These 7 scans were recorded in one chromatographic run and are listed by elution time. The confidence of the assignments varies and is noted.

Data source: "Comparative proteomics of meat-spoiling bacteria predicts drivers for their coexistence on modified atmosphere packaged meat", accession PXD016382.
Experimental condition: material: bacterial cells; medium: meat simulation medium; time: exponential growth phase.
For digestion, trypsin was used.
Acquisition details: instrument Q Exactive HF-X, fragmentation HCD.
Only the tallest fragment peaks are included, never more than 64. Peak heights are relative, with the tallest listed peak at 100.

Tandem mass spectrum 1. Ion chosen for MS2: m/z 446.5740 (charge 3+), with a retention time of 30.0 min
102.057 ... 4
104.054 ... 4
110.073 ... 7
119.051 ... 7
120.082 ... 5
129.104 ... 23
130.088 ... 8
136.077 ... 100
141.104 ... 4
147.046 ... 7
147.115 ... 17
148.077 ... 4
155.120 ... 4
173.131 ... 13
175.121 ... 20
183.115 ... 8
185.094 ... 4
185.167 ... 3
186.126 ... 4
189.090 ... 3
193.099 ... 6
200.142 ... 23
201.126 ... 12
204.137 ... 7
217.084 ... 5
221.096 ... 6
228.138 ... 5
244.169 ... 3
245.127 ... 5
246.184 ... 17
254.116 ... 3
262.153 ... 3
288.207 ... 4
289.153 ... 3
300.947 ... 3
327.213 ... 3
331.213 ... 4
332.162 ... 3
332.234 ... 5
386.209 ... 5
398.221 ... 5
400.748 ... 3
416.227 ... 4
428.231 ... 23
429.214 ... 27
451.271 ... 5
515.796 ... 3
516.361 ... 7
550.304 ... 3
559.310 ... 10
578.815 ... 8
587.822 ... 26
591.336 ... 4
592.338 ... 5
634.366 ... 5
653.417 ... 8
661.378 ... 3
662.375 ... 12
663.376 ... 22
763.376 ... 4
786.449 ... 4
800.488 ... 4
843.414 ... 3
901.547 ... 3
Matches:
- YGSETFHALK[Carbamidomethyl]K [75%]
Labelled peaks: imm. Y (136.077); y10²⁺ (587.822); y1-H2O (129.104); y1 (147.115); y9²⁺ (559.310); y1-NH3 (130.088); y10-H2O²⁺ (578.815); y5 (653.417); imm. H (110.073); y4 (516.361); a2 (193.099); b2 (221.096); y7²⁺ (451.271); y2 (332.234); imm. F (120.082); imm. E (102.057); y6 (800.488); y5²⁺ (327.213); y8²⁺ (515.796); y6²⁺ (400.748); y9-H2O²⁺ (550.304)

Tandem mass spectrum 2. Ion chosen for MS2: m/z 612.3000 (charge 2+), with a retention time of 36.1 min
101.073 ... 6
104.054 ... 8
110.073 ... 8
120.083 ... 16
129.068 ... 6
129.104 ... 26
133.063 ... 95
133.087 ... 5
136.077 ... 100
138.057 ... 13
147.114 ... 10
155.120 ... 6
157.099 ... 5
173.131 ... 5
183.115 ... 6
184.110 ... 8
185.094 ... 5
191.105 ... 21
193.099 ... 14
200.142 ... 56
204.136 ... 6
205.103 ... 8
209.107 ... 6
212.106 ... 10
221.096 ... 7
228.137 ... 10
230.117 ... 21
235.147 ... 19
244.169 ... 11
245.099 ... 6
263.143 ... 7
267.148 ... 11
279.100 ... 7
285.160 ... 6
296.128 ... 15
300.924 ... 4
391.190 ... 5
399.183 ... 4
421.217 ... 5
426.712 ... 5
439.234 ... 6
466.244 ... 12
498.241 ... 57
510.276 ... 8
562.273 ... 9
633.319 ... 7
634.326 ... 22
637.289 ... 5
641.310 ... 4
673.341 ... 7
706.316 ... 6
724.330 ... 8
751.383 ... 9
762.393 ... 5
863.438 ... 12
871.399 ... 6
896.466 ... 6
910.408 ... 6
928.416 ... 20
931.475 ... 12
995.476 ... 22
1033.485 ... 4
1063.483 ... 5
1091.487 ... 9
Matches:
- AGTMTTVHAYTA [80%]
Labelled peaks: imm. Y (136.077); b3 (230.117); y2 (191.105); y8 (863.438); b3-H2O (212.106); y5 (562.273); imm. H (110.073); imm. M (104.054); internal TTVH (439.234); b2 (129.068); a2 (101.073); b8-H2O²⁺ (391.190); b9-H2O²⁺ (426.712); y7 (762.393); b10 (1033.485)

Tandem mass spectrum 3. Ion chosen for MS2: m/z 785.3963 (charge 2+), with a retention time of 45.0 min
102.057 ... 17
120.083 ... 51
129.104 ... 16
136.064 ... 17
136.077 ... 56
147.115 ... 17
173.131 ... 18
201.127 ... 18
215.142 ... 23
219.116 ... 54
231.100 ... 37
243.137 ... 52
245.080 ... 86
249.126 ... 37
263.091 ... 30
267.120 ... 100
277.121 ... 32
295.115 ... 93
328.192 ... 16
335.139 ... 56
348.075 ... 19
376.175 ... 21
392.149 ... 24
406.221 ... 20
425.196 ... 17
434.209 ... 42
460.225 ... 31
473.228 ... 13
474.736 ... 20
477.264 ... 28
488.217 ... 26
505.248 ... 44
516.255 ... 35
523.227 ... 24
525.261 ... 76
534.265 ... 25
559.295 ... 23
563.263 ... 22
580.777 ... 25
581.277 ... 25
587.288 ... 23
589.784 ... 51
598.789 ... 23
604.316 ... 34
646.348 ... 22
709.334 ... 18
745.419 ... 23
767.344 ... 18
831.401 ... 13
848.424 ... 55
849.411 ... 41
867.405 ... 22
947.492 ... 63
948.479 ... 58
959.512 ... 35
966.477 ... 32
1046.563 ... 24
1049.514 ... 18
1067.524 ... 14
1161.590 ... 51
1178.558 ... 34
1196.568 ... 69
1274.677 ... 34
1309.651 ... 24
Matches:
- YMIDVVNQETGTAK at M+1 [99%]
Labelled peaks: a2 (267.120); b2 (295.115); y9 (947.492); imm. Y (136.077); y8 (848.424); y11 (1161.590); y12 (1274.677); y10 (1046.563); b4 (523.227); y2-NH3 (201.127); y1 (147.115); imm. E (102.057); y1-H2O (129.104); internal IDV (328.192); y8-NH3 (831.401)

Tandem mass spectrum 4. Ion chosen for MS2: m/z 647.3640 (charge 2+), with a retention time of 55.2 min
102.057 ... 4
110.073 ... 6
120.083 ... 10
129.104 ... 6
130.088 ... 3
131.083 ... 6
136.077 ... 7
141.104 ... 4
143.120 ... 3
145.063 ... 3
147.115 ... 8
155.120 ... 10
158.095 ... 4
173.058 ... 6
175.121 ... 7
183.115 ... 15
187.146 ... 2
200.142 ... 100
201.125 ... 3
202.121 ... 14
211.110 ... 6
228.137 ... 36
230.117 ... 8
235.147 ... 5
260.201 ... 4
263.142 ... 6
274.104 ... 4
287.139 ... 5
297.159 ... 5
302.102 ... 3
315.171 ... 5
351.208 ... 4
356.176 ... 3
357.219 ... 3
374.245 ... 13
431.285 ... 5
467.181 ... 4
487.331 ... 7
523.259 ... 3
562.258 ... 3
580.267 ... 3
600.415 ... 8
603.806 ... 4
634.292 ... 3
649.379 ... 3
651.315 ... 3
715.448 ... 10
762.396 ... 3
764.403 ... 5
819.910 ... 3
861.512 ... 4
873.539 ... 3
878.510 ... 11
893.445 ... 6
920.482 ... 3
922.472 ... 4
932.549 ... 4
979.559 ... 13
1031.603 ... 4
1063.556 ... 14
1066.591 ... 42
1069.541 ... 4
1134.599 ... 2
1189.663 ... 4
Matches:
- NLSTYDLLNIK [99%]
Labelled peaks: a2 (200.142); y9 (1066.591); b2 (228.137); internal LS-H2O (183.115); y8 (979.559); y3 (374.245); y7 (878.510); y6 (715.448); y1 (147.115); y5 (600.415); y4 (487.331); imm. Y (136.077); b2-NH3 (211.110); y1-H2O (129.104); b3 (315.171); b3-H2O (297.159); y2 (260.201); internal STYD (467.181); internal LS (201.125); b5-NH3 (562.258); y3-NH3 (357.219); y1-NH3 (130.088); b8 (920.482)

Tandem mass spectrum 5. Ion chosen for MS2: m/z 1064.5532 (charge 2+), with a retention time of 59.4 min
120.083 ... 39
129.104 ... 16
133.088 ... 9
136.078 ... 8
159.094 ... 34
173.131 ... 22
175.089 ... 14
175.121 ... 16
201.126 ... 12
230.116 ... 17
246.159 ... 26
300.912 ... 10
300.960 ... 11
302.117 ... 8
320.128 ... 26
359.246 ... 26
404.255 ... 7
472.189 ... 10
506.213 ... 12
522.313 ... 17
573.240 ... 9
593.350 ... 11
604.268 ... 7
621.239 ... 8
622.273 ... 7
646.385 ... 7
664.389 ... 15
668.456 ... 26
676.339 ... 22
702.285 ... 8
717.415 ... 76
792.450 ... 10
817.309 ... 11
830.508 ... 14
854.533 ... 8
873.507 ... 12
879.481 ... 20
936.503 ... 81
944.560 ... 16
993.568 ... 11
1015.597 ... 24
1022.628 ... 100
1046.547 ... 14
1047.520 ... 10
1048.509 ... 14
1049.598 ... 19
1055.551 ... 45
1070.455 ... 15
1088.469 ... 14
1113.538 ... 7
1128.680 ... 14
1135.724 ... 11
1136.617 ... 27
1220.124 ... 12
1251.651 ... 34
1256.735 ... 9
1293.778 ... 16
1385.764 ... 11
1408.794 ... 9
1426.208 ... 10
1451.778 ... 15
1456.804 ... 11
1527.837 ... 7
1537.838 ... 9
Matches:
- GPW[Oxidation]DEAAEQIAAGAVLEGTVK [35%]
Labelled peaks: precursor-H2O²⁺ (1055.551); imm. W (159.094); y11 (1015.597); y1-H2O (129.104); y10 (944.560); y12 (1128.680); y9 (873.507); y14 (1385.764); y15 (1456.804); b4 (472.189); y13 (1256.735); y4 (404.255); y16 (1527.837); y6 (646.385)

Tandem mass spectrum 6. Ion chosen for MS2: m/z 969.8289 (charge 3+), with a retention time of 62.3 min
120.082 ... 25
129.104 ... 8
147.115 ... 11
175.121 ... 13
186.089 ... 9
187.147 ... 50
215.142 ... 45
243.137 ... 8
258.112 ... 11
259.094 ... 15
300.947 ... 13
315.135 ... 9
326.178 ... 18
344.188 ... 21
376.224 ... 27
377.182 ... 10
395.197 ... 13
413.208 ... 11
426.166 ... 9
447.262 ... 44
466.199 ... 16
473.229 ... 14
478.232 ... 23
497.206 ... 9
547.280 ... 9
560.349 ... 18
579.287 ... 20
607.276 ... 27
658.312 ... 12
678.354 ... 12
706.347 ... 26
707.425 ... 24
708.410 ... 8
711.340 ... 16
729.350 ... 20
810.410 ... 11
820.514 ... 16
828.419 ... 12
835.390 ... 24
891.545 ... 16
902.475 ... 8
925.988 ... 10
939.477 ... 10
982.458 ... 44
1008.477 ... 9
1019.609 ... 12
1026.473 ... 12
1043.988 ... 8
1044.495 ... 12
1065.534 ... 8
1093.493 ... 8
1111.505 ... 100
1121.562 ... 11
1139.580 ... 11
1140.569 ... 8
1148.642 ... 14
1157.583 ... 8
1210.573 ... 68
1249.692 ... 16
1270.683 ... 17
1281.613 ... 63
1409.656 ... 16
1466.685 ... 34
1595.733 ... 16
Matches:
- QPAEGLVDESLFEN[Deamidated]QTEQALFIATQK [60%]
- QPAEGLVDESLFENQTEQALFIATQK at M+1 [15%]
- QPAEGLVDESLFENQ[Deamidated]TEQALFIATQK [15%]
Labelled peaks under the best match: y4 (447.262); y3 (376.224); imm. F (120.082); y6 (707.425); b6-NH3 (579.287); y5 (560.349); y8 (891.545); y7 (820.514); y11 (1249.692); b5-NH3 (466.199); y10 (1148.642); y9 (1019.609); b10 (1026.473); b7-NH3 (678.354); b8 (810.410); b11-H2O (1121.562); internal AEG (258.112); b11 (1139.580); y1 (147.115); b10-H2O (1008.477); y1-H2O (129.104)

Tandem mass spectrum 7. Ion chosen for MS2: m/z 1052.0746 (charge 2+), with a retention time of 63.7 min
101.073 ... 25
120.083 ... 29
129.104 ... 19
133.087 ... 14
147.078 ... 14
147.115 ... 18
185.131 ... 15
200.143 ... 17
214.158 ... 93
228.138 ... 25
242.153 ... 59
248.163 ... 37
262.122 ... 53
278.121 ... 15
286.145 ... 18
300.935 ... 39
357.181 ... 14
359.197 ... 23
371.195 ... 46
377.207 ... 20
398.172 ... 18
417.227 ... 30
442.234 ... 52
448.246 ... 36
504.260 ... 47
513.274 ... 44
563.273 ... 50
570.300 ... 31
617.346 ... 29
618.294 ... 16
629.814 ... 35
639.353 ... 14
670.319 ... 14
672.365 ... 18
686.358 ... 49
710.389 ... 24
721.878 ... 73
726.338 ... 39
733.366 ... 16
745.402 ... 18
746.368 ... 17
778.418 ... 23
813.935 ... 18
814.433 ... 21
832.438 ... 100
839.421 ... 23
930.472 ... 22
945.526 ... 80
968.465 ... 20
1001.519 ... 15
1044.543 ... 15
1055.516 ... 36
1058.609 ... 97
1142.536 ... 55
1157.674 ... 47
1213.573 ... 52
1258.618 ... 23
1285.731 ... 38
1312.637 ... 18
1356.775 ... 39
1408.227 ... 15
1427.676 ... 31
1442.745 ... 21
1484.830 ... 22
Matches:
- FNLNEQAQVIISQLSGGQR at M+1 [99%]
Labelled peaks: y8 (832.438); y10 (1058.609); y9 (945.526); b2 (262.122); y11 (1157.674); y5 (504.260); y13 (1356.775); y12 (1285.731); y4 (417.227); imm. F (120.083); y6 (617.346); imm. Q (101.073); y14 (1484.830); y8-H2O (814.433); y7 (745.402); b6 (746.368); b5 (618.294); internal LNE (357.181)